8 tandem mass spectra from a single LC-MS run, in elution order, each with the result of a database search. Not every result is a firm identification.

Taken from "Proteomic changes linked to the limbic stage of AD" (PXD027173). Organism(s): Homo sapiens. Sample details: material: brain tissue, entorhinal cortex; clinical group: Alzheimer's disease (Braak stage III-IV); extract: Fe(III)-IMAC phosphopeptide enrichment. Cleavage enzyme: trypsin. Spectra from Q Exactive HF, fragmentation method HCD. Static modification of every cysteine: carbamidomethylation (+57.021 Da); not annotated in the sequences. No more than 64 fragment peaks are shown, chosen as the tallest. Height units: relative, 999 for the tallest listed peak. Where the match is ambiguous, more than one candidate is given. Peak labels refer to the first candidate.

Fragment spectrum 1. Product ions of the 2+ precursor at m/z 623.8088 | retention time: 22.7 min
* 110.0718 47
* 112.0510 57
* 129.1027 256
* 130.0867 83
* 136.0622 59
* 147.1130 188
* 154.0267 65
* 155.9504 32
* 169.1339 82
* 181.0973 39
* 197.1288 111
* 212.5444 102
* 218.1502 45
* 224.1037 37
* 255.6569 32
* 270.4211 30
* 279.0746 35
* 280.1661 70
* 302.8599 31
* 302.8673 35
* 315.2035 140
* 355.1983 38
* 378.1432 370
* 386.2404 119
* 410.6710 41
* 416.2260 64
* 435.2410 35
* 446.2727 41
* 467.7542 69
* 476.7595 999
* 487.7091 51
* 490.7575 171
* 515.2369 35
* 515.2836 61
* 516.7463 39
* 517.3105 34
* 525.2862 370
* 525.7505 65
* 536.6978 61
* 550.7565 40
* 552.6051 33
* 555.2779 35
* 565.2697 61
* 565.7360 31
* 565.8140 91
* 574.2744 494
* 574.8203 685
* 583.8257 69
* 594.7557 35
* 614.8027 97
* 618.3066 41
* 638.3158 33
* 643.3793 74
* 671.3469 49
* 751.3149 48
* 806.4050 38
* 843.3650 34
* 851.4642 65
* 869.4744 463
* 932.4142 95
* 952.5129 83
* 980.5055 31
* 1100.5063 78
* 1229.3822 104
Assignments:
147.11: y_1+ +K
218.15: y_2+ +A
315.20: y_3+ +P
386.24: y_4+ +A
515.28: y_5+ +E
643.38: y_6+ +K
869.47: y_8+ +PE
435.24: y_8++
525.75: y_9++ +T(ph)
574.27: y_10++ +P
197.13: b_2+ +VP
378.14: b_3+ +T(ph)
932.41: b_8+
515.24: b_9++ +P
1100.51: b_10+ +A
550.76: b_10++
129.10: y_1-H2O+
130.09: y_1-NH3+
851.46: y_8-H2O+
952.51: y_9-H3PO4+
476.76: y_9-H3PO4++
516.75: y_9-H2O++
525.29: y_10-H3PO4++
565.27: y_10-H2O++
280.17: b_3-H3PO4+
843.37: b_7-H2O+
169.13: a_2+
574.82: precursor-H3PO4++
614.80: precursor-H2O++
279.07: PT(ph) internal
355.20: PEK internal
555.28: PEKEA internal
Putative peptide: VPT(ph)PEKEAPAK
Posterior probability: 99%
Next best: none found
PTMs: phosphorylation on T3
Chemical formula: C52H88N13O20P
Precursor error: +1.9 ppm
Taxon: Homo sapiens
Measured neutral mass: 1245.603 Da
Stretches of unproven order: P4-E5

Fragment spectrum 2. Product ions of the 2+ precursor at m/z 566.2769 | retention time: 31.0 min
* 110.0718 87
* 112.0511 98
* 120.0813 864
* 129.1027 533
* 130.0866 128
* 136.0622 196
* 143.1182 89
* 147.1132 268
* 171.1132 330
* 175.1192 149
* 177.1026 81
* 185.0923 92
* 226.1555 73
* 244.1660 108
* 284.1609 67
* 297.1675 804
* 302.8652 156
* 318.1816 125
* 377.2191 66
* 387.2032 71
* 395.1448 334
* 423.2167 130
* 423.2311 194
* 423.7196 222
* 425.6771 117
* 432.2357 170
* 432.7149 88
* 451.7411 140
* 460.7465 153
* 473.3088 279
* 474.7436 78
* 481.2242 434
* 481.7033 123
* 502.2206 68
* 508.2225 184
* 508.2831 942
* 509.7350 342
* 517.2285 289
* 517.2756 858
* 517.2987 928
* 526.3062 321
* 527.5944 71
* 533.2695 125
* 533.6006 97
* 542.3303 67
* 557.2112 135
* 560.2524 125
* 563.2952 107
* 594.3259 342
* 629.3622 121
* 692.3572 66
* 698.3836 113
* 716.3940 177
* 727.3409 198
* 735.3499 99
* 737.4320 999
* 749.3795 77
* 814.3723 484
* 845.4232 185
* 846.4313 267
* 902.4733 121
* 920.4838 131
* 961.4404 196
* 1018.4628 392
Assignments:
147.11: y_1+ +K
473.31: y_4+ +PTK
727.34: y_6+ +SS(ph)
814.37: y_7+ +S
961.44: y_8+ +F
481.22: y_8++
1018.46: y_9+ +G
509.74: y_9++
171.11: b_2+ +LG
318.18: b_3+ +F
129.10: y_1-H2O+
130.09: y_1-NH3+
542.33: y_5-H3PO4+
629.36: y_6-H3PO4+
716.39: y_7-H3PO4+
432.24: y_8-H3PO4++
920.48: y_9-H3PO4+
460.75: y_9-H3PO4++
387.20: b_4-H2O+
143.12: a_2+
120.08: Imm-F
Putative peptide: LGFSSS(ph)PTKK
Posterior probability: 95%
Next best: none found
PTMs: phosphorylation on S6
Chemical formula: C47H79N12O18P
Precursor error: +1.7 ppm
Taxon: Homo sapiens
Measured neutral mass: 1130.539 Da
Stretches of unproven order: S5-S6, P7-K9

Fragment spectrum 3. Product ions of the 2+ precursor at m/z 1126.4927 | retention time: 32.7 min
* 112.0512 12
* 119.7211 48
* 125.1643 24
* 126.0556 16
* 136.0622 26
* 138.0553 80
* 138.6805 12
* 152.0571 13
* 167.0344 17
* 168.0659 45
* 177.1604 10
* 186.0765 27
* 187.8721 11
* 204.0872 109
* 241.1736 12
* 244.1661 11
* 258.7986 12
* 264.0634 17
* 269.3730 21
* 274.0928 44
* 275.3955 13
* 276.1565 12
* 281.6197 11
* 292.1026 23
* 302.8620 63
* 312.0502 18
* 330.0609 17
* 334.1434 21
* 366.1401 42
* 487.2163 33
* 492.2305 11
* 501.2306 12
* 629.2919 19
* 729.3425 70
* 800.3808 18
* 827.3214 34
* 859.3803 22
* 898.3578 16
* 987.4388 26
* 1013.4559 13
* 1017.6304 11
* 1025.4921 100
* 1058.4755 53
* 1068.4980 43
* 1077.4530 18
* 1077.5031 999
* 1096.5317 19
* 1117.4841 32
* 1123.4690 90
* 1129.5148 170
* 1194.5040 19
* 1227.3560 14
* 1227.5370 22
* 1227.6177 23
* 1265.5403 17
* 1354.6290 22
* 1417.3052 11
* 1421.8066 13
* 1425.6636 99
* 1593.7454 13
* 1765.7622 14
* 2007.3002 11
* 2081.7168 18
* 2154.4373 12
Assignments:
276.16: y_2+ +EK
492.23: y_4+ +SE
827.32: y_7+ +PAS(ph)
898.36: y_8+ +A
1123.47: y_10+ +PQ
1194.50: y_11+ +A
1265.54: y_12+ +A
1765.76: y_17+
487.22: b_5+
629.29: b_7+ +AA
859.38: b_9+ +TE
987.44: b_10+ +Q
1058.48: b_11+ +A
1129.51: b_12+ +A
1354.63: b_14+ +PQ
1425.66: b_15+ +A
1593.75: b_17+ +PA
729.34: y_7-H3PO4+
800.38: y_8-H3PO4+
1025.49: y_10-H3PO4+
1096.53: y_11-H3PO4+
1013.46: y_21-H3PO4++
1077.50: precursor-H3PO4++
1117.48: precursor-H2O++
Putative peptide: KGEGDAATEQAAPQAPAS(ph)SEEK
Posterior probability: 90%
Next best: KGEGDAATEQAAPQAPASS(ph)EEK [5%]
Too few site-determining ions to place the modification firmly.
PTMs: phosphorylation on S18
Chemical formula: C88H143N26O41P
Precursor error: +3.0 ppm
Taxon: Homo sapiens
Measured neutral mass: 2250.971 Da
Stretches of unproven order: K1-D5, T8-E9, P13-Q14, P16-A17, S19-E20, E21-K22

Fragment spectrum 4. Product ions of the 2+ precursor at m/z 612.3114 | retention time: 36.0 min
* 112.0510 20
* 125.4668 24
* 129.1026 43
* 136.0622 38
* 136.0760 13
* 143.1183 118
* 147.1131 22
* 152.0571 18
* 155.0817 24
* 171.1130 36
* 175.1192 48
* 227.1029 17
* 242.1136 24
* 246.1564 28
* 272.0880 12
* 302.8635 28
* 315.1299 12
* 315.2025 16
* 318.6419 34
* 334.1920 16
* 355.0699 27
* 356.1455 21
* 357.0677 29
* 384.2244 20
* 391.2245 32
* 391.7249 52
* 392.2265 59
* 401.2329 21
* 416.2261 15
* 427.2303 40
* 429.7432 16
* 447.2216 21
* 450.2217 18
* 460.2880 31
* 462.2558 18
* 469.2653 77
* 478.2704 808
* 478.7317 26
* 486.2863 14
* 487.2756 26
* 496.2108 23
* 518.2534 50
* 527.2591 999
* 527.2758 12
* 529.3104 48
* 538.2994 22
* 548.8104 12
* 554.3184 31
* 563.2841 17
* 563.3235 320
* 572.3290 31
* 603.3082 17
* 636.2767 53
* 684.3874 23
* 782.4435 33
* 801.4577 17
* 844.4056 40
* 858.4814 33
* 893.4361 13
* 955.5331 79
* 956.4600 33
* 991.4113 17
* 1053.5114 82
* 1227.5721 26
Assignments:
175.12: y_1+ +R
246.16: y_2+ +A
460.29: y_4+ +TL
450.22: y_8++
956.46: y_9+ +G
478.73: y_9++
1053.51: y_10+ +P
527.26: y_10++
171.11: b_2+ +GL
529.31: y_5-H3PO4+
801.46: y_8-H3PO4+
401.23: y_8-H3PO4++
858.48: y_9-H3PO4+
429.74: y_9-H3PO4++
955.53: y_10-H3PO4+
478.27: y_10-H3PO4++
518.25: y_10-H2O++
143.12: a_2+
563.32: precursor-H3PO4++
603.31: precursor-H2O++
155.08: PG internal
242.11: PGS internal
427.23: PGSGK internal
Putative peptide: GLPGSGKS(ph)TLAR
Posterior probability: 80%
Next best: GLPGS(ph)GKSTLAR [15%]
Too few site-determining ions to place the modification firmly.
Taxon: Homo sapiens
Measured neutral mass: 1222.608 Da

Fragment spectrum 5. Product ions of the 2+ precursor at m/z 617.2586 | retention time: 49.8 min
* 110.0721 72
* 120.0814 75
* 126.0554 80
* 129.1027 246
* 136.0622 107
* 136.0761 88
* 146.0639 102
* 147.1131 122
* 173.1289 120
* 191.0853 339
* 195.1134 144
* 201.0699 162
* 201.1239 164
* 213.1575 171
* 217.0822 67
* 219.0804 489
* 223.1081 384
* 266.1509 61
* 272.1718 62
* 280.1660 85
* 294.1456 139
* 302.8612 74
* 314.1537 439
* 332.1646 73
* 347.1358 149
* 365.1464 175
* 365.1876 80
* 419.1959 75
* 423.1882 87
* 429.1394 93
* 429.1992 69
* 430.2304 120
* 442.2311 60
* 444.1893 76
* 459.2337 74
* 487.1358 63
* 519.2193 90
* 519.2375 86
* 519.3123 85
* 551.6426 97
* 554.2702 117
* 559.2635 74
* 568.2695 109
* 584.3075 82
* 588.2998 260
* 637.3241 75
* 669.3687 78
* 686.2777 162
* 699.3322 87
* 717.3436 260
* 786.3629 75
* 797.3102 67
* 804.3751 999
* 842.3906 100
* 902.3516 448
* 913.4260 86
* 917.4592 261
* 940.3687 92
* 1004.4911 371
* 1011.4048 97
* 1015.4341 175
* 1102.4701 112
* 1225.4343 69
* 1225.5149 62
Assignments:
147.11: y_1+ +K
429.14: y_3+ +S(ph)D
686.28: y_6+ +GTV
902.35: y_8+ +SE
1015.43: y_9+ +I
1102.47: y_10+ +S
219.08: b_2+ +MS
332.16: b_3+ +I
419.20: b_4+ +S
129.10: y_1-H2O+
430.23: y_4-H3PO4+
588.30: y_6-H3PO4+
717.34: y_7-H3PO4+
797.31: y_7-H2O+
804.38: y_8-H3PO4+
917.46: y_9-H3PO4+
459.23: y_9-H3PO4++
1004.49: y_10-H3PO4+
201.07: b_2-H2O+
314.15: b_3-H2O+
191.09: a_2+
568.27: precursor-H3PO4++
173.13: SI-CO internal
201.12: SI internal
217.08: SE internal
Putative peptide: MSISEGTVS(ph)DK
Posterior probability: 99%
Next best: none found
PTMs: phosphorylation on S9
Chemical formula: C46H81N12O23PS
Precursor error: +2.5 ppm
Taxon: Homo sapiens
Measured neutral mass: 1232.503 Da
Stretches of unproven order: G6-V8, S9-D10

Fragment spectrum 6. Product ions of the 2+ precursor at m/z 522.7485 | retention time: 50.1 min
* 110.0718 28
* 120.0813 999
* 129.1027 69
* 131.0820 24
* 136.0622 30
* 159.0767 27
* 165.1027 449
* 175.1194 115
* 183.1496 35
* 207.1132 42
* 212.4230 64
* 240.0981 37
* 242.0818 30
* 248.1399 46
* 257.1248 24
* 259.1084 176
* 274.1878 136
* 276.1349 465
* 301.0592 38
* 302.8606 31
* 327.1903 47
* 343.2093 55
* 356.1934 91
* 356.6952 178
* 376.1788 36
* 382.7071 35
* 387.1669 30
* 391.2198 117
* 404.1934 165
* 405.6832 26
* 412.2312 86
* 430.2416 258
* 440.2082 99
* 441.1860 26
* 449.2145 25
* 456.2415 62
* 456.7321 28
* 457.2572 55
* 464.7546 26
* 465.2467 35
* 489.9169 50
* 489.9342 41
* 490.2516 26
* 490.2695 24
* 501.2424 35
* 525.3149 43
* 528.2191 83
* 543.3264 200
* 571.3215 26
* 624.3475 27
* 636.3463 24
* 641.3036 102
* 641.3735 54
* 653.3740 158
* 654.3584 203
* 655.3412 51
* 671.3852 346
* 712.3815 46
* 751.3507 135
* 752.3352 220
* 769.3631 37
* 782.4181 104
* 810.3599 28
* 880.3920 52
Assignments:
175.12: y_1+ +R
274.19: y_2+ +V
441.19: y_3+ +S(ph)
528.22: y_4+ +S
641.30: y_5+ +I
769.36: y_6+ +Q
449.21: y_7++ +Q
276.13: b_2+ +FQ
404.19: b_3+ +Q
343.21: y_3-H3PO4+
430.24: y_4-H3PO4+
543.33: y_5-H3PO4+
671.39: y_6-H3PO4+
751.35: y_6-H2O+
752.34: y_6-NH3+
376.18: y_6-H2O++
880.39: y_7-NH3+
440.21: y_7-H2O++
259.11: b_2-NH3+
387.17: b_3-NH3+
248.14: a_2+
257.12: QQ internal
120.08: Imm-F
Putative peptide: FQQISS(ph)VR
Posterior probability: 99%
Next best: none found
PTMs: phosphorylation on S6
Chemical formula: C42H70N13O16P
Precursor error: +2.2 ppm
Taxon: Homo sapiens
Measured neutral mass: 1043.482 Da
Stretches of unproven order: none

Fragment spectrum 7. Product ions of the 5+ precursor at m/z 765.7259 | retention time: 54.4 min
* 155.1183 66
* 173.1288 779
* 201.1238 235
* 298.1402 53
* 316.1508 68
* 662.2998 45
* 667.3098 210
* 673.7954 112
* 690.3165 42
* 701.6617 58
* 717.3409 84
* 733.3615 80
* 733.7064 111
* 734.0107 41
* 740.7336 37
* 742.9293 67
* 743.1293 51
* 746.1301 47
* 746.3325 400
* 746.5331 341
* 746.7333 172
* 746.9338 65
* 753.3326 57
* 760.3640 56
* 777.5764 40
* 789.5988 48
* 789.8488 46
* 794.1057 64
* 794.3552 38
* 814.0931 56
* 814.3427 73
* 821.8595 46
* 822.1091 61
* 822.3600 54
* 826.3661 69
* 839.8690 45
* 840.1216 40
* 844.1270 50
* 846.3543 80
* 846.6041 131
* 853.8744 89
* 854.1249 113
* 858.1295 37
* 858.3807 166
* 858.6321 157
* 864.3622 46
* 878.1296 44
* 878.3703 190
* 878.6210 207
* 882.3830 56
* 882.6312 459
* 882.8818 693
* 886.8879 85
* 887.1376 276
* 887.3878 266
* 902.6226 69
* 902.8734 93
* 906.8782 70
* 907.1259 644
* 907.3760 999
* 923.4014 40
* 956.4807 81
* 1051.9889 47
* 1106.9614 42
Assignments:
690.32: y_7+
667.31: y_12++
753.33: y_14++ +GD
923.40: y_18++
201.12: b_2+ +SL
316.15: b_3+ +D
864.36: b_16++
298.14: b_3-H2O+
173.13: a_2+
746.13: precursor-H3PO4^5
Putative peptide: SLDGAEFS(ph)RPASVSENHDAGPDGDKRDEDGESGGQR
Posterior probability: 25%
Next best: SLDGAEFSRPAS(ph)VSENHDAGPDGDKRDEDGESGGQR [20%]; SLDGAEFSRPASVS(ph)ENHDAGPDGDKRDEDGESGGQR [15%]; other [40%]
Too few site-determining ions to place the modification firmly.
Measured neutral mass: 3823.593 Da

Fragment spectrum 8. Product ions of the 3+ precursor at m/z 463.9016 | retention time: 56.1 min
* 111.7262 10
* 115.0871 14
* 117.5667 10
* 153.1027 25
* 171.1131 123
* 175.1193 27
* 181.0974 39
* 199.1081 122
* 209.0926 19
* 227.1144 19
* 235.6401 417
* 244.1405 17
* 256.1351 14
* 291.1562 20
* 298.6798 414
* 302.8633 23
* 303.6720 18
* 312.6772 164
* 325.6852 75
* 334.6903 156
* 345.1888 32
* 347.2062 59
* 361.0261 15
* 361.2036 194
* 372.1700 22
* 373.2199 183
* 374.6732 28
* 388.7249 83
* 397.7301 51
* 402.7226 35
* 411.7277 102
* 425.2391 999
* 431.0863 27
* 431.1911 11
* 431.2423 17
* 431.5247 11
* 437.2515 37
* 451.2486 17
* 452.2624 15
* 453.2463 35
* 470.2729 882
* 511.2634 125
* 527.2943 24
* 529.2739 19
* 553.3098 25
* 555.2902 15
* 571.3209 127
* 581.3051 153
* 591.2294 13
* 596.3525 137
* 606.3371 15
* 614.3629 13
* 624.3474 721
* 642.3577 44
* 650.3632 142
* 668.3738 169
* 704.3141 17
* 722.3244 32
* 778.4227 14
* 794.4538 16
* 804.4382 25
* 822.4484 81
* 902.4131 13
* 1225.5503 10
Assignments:
175.12: y_1+ +R
373.22: y_3+ +PT
470.27: y_4+ +P
235.64: y_4++
571.32: y_5+ +T
668.37: y_6+ +P
334.69: y_6++
244.14: b_2+ +SR
345.19: b_3+ +T
722.32: b_6+ +PS(ph)L
452.26: y_4-H2O+
453.25: y_4-NH3+
553.31: y_5-H2O+
650.36: y_6-H2O+
325.69: y_6-H2O++
227.11: b_2-NH3+
511.26: b_5-H3PO4+
591.23: b_5-H2O+
256.14: b_5-H3PO4++
624.35: b_6-H3PO4+
704.31: b_6-H2O+
312.68: b_6-H3PO4++
361.20: b_7-H3PO4++
822.45: b_8-H3PO4+
902.41: b_8-H2O+
411.73: b_8-H3PO4++
431.24: precursor-H3PO4+++
171.11: TP-CO internal
181.10: TP-H2O internal
199.11: TP internal
Putative peptide: SRTPS(ph)LPTPPTR
Posterior probability: 80%
Next best: SRT(ph)PSLPTPPTR [15%]
Too few site-determining ions to place the modification firmly.
Taxon: Homo sapiens
Measured neutral mass: 1388.683 Da